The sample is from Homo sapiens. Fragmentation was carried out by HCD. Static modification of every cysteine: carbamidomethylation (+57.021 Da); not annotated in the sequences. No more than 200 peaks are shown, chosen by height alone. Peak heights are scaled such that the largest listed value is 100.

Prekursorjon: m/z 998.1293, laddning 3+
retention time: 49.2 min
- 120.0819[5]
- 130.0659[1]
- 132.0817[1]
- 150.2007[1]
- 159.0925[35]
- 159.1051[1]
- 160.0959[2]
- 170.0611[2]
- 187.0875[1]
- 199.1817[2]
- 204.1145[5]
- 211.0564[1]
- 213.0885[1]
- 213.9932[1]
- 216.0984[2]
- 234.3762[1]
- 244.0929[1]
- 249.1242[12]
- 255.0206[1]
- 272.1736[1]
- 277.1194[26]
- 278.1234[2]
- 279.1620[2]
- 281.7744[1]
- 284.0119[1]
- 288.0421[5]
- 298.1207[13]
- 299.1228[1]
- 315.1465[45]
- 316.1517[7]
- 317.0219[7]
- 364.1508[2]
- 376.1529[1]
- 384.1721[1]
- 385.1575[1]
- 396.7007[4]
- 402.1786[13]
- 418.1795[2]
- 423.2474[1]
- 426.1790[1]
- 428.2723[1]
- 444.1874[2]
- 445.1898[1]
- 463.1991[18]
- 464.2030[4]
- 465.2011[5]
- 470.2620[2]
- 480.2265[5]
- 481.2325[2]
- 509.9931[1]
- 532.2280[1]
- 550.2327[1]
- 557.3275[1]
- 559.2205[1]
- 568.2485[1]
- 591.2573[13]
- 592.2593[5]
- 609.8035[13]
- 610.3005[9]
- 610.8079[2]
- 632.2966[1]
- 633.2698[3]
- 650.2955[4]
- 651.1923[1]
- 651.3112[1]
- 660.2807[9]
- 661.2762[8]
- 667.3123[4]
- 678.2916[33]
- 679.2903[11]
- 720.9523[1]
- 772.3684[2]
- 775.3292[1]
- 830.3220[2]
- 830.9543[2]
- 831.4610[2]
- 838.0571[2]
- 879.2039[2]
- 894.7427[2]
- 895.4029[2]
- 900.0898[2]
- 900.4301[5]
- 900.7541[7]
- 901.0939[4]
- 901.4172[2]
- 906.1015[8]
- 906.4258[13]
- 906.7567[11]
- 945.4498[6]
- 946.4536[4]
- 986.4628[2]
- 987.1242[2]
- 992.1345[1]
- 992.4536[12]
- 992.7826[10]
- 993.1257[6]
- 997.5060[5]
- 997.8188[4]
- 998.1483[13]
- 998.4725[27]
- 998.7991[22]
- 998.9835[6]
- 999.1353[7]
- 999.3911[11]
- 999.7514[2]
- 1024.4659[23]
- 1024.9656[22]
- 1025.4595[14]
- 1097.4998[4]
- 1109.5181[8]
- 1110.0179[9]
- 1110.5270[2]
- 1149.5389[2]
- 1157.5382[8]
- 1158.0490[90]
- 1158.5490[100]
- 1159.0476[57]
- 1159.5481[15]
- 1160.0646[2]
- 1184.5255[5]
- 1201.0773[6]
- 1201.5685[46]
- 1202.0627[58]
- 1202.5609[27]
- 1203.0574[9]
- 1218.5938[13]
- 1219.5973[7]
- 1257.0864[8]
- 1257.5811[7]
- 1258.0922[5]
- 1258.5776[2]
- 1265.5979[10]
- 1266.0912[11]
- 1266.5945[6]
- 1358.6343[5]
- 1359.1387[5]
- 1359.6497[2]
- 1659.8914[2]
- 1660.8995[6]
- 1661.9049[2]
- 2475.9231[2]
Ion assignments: 272.1736 y2, 428.2723 y3, 279.1620 y4²⁺, 1218.5938 y11, 609.8035 y11²⁺, 667.3123 y12²⁺, 1024.4659 y19²⁺, 1109.5181 y21²⁺, 1158.0490 y22²⁺, 1201.5685 y23²⁺, 1265.5979 y24²⁺, 1358.6343 y25²⁺, 277.1194 b2, 463.1991 b3, 591.2573 b4, 678.2916 b5, 945.4498 b8, 986.4628 y8-NH3, 1149.5389 y22-NH3²⁺, 1257.0864 y24-NH3²⁺, 660.2807 b5-H2O, 249.1242 a2, 650.2955 a5, 992.1345 p-H2O³⁺, 992.4536 p-NH3³⁺, 216.0984 int(QS), 315.1465 int(WQ), 402.1786 int(WQS), 426.1790 int(EWQ-H2O), 444.1874 int(EWQ), 120.0819 Imm-F, 159.0925 Imm-W, 160.0959 Imm-W+i, 278.1234 b2+i, 316.1517 int(WQ)+i, 464.2030 b3+i, 592.2593 b4+i, 610.3005 y11²⁺+i, 610.8079 y11²⁺+2i, 679.2903 b5+i, 946.4536 b8+i, 992.7826 p-NH3³⁺+i, 993.1257 p-NH3³⁺+2i, 1024.9656 y19²⁺+i, 1025.4595 y19²⁺+2i, 1110.0179 y21²⁺+i, 1110.5270 y21²⁺+2i, 1158.5490 y22²⁺+i, 1159.0476 y22²⁺+2i, 1159.5481 y22²⁺+3i, 1202.0627 y23²⁺+i, 1202.5609 y23²⁺+2i, 1203.0574 y23²⁺+3i, 1219.5973 y11+i, 1257.5811 y24-NH3²⁺+i, 1258.0922 y24-NH3²⁺+2i, 1266.0912 y24²⁺+i, 1266.5945 y24²⁺+2i, 1359.1387 y25²⁺+i, 1359.6497 y25²⁺+2i
What it could be:
* FEWQSPGLPNTAAMEN[Deamidated]GTGPYGEERPR (90%)
PTMs: deamidation on N16; Elemental formula: C130H190N36O44S; Calculated monoisotopic mass: 2991.3457 Da; Mass error: +6.8 ppm; Share of listed intensity explained: 74%; Cleavages seen: 11 of 26; Protein's organism: Homo sapiens